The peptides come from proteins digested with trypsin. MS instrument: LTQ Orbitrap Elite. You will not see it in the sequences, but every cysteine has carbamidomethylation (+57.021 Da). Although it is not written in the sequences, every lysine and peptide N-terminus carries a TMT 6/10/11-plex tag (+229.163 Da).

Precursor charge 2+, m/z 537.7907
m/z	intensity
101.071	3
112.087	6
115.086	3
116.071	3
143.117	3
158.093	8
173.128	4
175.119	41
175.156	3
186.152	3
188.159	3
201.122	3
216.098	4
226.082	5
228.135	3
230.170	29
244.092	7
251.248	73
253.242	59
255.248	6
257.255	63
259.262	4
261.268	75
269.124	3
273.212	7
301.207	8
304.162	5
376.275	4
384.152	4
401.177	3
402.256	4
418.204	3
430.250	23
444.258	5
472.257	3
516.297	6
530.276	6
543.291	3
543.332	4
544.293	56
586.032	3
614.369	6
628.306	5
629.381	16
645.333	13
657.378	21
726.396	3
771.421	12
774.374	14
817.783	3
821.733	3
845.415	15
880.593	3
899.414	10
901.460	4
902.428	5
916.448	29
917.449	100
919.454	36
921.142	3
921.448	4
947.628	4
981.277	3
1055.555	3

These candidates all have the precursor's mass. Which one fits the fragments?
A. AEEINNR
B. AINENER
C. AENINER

(C)

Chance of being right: 99%
Identified fragments: 112.087 [imm. R-NH3] | 158.093 [y(1)-NH3] | 175.119 [y(1)] | 230.170 [tag ion] | 273.212 [a(1)] | 301.207 [b(1)] | 304.162 [y(2)] | 401.177 [y(3)-NH3] | 402.256 [a(2)] | 418.204 [y(3)] | 430.250 [b(2)] | 516.297 [a(3)] | 544.293 [b(3)] | 628.306 [y(5)-NH3] | 629.381 [a(4)] | 645.333 [y(5)] | 657.378 [b(4)] | 771.421 [b(5)] | 774.374 [y(6)]